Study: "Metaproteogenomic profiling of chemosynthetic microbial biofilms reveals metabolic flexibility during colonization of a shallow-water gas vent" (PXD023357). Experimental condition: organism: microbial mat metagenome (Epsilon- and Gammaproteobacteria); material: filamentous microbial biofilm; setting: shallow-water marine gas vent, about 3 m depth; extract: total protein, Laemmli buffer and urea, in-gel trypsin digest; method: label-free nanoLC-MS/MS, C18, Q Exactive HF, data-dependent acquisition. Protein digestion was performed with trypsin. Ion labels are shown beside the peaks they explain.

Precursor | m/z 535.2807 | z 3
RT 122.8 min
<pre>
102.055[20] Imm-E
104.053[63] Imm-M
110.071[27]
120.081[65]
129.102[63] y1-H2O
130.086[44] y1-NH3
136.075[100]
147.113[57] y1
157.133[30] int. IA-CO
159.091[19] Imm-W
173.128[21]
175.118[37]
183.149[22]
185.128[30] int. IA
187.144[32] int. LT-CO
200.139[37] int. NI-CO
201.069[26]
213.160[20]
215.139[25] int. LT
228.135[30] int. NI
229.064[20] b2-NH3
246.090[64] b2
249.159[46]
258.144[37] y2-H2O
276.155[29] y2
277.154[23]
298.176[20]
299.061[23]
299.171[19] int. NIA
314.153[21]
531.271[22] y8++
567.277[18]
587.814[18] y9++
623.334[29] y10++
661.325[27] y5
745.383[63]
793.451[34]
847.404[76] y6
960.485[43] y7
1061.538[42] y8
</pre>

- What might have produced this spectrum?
  * MNIALTIWNRDEK - very strong, 99%

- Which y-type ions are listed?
  y1, y2, y5, y6, y7, y8, y9 and y10.

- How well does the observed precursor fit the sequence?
  Calculated m/z 535.2802 implies an error of +0.9 ppm.

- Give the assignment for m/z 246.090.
  m/z 246.090 is due to b2, that is, the first 2 residues (MN), charge 1+.

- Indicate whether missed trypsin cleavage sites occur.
  n = 1; after R10.